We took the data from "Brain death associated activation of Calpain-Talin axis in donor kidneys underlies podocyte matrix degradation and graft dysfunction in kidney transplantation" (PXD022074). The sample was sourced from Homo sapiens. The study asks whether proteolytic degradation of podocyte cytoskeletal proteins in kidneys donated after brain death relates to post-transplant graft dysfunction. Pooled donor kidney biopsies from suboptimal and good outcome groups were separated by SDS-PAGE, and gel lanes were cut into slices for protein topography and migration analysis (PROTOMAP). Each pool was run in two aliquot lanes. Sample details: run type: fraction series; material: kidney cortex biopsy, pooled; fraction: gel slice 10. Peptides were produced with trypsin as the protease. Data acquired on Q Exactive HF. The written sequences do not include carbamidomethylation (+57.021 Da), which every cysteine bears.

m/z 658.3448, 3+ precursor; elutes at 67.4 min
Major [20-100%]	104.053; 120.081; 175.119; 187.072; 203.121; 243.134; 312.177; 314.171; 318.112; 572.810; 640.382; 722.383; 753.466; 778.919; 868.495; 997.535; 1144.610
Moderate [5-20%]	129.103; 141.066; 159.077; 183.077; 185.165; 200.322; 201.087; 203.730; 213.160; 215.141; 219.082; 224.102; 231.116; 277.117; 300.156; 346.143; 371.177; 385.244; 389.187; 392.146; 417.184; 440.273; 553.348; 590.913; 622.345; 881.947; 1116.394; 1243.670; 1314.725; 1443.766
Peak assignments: 104.053 is immonium M; 120.081 is immonium F; 159.077 is a2+; 175.119 is y1+; 183.077 is EA-H2O internal; 185.165 is VI-CO internal; 187.072 is b2+; 201.087 is EA internal; 203.121 is MV-CO internal; 213.160 is VI internal; 215.141 is IE-CO internal; 231.116 is MV internal; 243.134 is IE internal; 277.117 is FE internal; 300.156 is EAV internal; 312.177 is y2+; 314.171 is IEA internal; 318.112 is b3+; 346.143 is DMV internal; 389.187 is a4+; 392.146 is FED internal; 417.184 is b4+; 440.273 is y3+; 553.348 is y4+; 572.810 is y9++; 622.345 is y10++; 640.382 is y5+; 722.383 is y12++; 753.466 is y6+; 778.919 is y13++; 868.495 is y7+; 997.535 is y8+; 1144.610 is y9+; 1243.670 is y10+; 1314.725 is y11+; 1443.766 is y12+
Ranked matches: {"ADMVIEAVFEDLSLKHR": 0.99}
Calculated monoisotopic mass: 1972.0088 Da | Intensity explained: 91% | Protein: Trifunctional enzyme subunit alpha, mitochondrial (HADHA, P40939) | Precursor neutral mass: 1972.013 Da | Order taken from the database: A1-D2